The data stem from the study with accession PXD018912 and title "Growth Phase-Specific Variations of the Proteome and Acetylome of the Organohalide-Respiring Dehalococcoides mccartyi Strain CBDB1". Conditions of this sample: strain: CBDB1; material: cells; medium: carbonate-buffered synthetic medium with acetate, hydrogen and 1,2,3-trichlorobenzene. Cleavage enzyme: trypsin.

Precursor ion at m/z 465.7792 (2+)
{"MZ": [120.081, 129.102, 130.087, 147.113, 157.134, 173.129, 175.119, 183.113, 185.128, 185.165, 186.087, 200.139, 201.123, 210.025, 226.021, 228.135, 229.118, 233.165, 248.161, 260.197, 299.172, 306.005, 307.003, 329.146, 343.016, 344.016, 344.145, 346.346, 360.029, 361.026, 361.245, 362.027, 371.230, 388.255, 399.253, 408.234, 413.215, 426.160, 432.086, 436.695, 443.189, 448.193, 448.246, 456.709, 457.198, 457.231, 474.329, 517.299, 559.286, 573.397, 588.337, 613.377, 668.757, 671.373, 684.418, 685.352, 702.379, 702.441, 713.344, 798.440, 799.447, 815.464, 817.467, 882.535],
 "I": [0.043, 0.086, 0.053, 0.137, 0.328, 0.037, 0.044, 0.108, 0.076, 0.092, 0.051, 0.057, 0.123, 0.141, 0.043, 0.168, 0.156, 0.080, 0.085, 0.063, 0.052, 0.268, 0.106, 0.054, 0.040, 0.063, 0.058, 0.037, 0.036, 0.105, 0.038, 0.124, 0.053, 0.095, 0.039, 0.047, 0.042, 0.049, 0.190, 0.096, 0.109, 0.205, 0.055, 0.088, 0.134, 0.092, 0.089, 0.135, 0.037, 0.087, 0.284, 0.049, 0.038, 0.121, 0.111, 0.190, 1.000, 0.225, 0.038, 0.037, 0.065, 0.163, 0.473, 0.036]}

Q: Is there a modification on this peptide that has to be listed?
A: No modification to report.

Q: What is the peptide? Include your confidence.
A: IDEVLITK
Chance of being right: 99%
Also possible: none found

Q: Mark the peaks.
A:
y_1: 147.113
y_2: 248.161
y_3: 361.245
y_4: 474.329
y_5: 573.397
y_6: 702.441
y_7: 817.467
b_2: 229.118
b_4: 457.231
y_1-H2O: 129.102
y_1-NH3: 130.087
a_2: 201.123
internal-DEV: 344.145

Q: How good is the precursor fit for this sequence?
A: By calculation the m/z is 465.7790, which means an error of +0.5 ppm.